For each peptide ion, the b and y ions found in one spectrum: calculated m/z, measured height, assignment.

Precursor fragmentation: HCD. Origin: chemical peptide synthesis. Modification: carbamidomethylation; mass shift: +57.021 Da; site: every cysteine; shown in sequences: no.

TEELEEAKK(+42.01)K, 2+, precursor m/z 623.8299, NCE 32
-----
    147.113	17% y1+
    231.098	100% b2+
    317.218	38% y2+
    360.140	66% b3+
    387.721	2% y6++
    444.263	9% y7++
    445.313	16% y3+
    473.224	10% b4+
    508.785	48% y8++
    516.350	25% y4+
    573.306	19% y9++
    645.393	37% y5+
    774.436	76% y6+
    887.520	59% y7+
    1016.562	76% y8+
    1100.547	8% b9+
    1145.605	3% y9+
-----

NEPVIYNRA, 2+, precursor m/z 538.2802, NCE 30
-----
    244.093	20% b2+
    246.156	2% y2+
    341.146	5% b3+
    360.199	6% y3+
    416.737	86% y7++
    440.214	2% b4+
    523.262	37% y4+
    636.346	64% y5+
    735.415	17% y6+
    832.468	100% y7+
-----

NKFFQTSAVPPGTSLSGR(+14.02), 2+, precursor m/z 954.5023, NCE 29
-----
    243.145	6% b2+
    390.214	8% b3+
    537.282	5% b4+
    665.341	3% b5+
    691.373	2% y7+
    766.388	3% b6+
    788.426	3% y8+
    853.420	2% b7+
    885.479	100% y9+
    924.457	7% b8+
    984.547	12% y10+
    1023.526	29% b9+
    1055.584	6% y11+
    1142.616	12% y12+
    1243.664	12% y13+
    1371.723	6% y14+
    1518.791	7% y15+
    1665.859	4% y16+
-----

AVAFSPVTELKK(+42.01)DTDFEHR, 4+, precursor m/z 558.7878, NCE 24
-----
    171.113	40% b2+
    235.110	5% y5+++
    242.150	10% b3+
    294.648	1% y4++
    312.178	4% y2+
    402.685	4% y6++
    476.250	1% b5+
    553.949	2% y13+++
    586.300	100% y14+++
    588.289	4% y4+
    609.299	38% y9++
    615.311	98% y15+++
    664.334	24% y16+++
    665.841	5% y10++
    688.013	55% y17+++
    703.316	1% y5+
    730.362	6% y11++
    780.886	30% y12++
    804.363	3% y6+
    830.420	10% y13++
    878.947	77% y14++
    919.390	2% y7+
    922.463	67% y15++
    995.997	3% y16++
-----

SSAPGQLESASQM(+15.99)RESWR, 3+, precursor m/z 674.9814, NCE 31
-----
    175.071	8% b2+
    175.119	5% y1+
    246.108	3% b3+
    361.198	1% y2+
    448.230	3% y3+
    548.254	3% y8++
    577.273	1% y4+
    583.772	5% y9++
    627.288	26% y10++
    691.810	43% y11++
    748.352	45% y12++
    812.381	19% y13++
    831.873	2% b16++
    840.892	62% y14++
    857.400	75% b9+
    880.409	5% y6+
    889.418	100% y15++
    924.937	10% y16++
    968.453	1% y17++
-----

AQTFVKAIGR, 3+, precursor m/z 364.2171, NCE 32
-----
    175.119	14% y1+
    200.103	15% b2+
    232.140	22% y2+
    272.682	16% y5++
    301.151	2% b3+
    322.216	11% y6++
    345.224	31% y3+
    395.750	10% y7++
    416.262	100% y4+
    446.274	11% y8++
    510.303	2% y9++
    544.357	79% y5+
    643.425	38% y6+
    790.493	7% y7+
    891.541	1% y8+
-----

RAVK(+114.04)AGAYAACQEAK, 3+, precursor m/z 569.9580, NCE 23
-----
    147.113	6% y1+
    218.150	10% y2+
    228.146	2% b2+
    285.180	5% b4++
    318.145	4% y5++
    320.698	11% b5++
    327.214	17% b3+
    347.193	4% y3+
    349.209	8% b6++
    353.663	5% y6++
    384.727	59% b7++
    389.182	12% y7++
    466.259	69% b8++
    470.713	38% y8++
    475.251	7% y4+
    501.778	67% b9++
    506.232	6% y9++
    534.743	2% y10++
    537.296	24% b10++
    617.311	5% b11++
    635.282	39% y5+
    640.389	12% b5+
    681.341	4% b12++
    691.330	3% y12++
    697.410	10% b6+
    706.319	99% y6+
    745.862	19% b13++
    768.448	35% b7+
    777.356	100% y7+
    781.381	13% b14++
    931.511	8% b8+
    940.419	58% y8+
    1002.548	4% b9+
    1011.456	10% y9+
    1068.478	13% y10+
    1073.585	2% b10+
    1139.515	3% y11+
-----

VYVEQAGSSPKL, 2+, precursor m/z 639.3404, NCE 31
-----
    260.197	4% y2+
    263.139	86% b2+
    357.250	23% y3+
    362.207	10% b3+
    444.282	12% y4+
    491.250	4% b4+
    508.275	3% y10++
    531.314	4% y5+
    588.335	27% y6+
    589.806	2% y11++
    619.309	1% b5+
    659.372	31% y7+
    690.346	2% b6+
    787.431	29% y8+
    916.473	72% y9+
    1015.542	100% y10+
    1178.605	15% y11+
-----

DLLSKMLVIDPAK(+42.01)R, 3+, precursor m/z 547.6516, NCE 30
-----
    175.119	3% y1+
    229.118	25% b2+
    257.161	38% y4++
    314.674	7% y5++
    342.202	4% b3+
    345.224	2% y2+
    371.216	2% y6++
    401.231	1% b7++
    416.262	8% y3+
    429.234	2% b4+
    450.765	2% b8++
    513.314	100% y4+
    557.329	2% b5+
    606.860	3% y10++
    628.341	38% y5+
    650.376	7% y11++
    688.370	9% b6+
    706.918	16% y12++
    741.425	25% y6+
    801.454	22% b7+
    840.494	8% y7+
    900.522	35% b8+
    953.578	5% y8+
    1013.606	2% b9+
    1084.618	4% y9+
    1128.633	3% b10+
-----